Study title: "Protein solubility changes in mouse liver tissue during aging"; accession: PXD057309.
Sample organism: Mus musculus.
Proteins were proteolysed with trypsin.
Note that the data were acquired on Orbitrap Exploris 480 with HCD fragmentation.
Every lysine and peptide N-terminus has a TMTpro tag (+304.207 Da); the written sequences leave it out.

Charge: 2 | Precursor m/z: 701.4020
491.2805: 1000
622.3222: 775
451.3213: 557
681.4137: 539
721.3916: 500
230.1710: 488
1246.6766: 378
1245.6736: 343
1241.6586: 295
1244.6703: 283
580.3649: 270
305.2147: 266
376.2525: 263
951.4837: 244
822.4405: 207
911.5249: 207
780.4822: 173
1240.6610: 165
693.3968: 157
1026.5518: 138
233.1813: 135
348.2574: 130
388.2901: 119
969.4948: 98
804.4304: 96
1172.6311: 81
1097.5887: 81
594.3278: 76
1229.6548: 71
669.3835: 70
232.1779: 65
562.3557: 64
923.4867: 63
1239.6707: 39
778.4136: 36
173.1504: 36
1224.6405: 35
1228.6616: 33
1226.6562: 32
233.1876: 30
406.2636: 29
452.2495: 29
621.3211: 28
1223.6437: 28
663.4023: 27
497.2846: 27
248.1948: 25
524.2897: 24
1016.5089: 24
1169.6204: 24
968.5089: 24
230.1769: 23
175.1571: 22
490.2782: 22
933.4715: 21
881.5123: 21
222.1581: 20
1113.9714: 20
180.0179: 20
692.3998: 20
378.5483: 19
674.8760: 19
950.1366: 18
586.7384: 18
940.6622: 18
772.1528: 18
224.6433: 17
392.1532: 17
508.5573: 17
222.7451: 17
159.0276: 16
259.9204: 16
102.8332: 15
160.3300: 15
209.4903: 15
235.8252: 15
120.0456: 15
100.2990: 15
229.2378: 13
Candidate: ADMVTEK (99%)
Monoisotopic mass: 1400.7830 Da
Bond coverage: 6 of 6
From protein: Signal transducer and transcription activator 6 (Stat6, P52633)
Position in protein: 313-319
Protein's organism: Mus musculus
Measured neutral mass: 1400.789 Da
Order not fixed by the main ion series: none
Marked peaks:
305.2147  intact tag
348.2574  a1
376.2525  b1
451.3213  y1
491.2805  b2
562.3557  y2-H2O
580.3649  y2
594.3278  a3
622.3222  b3
663.4023  y3-H2O
681.4137  y3
692.3998  precursor-H2O++
693.3968  a4
721.3916  b4
780.4822  y4
804.4304  b5-H2O
822.4405  b5
911.5249  y5
923.4867  a6
933.4715  b6-H2O
951.4837  b6
1026.5518  y6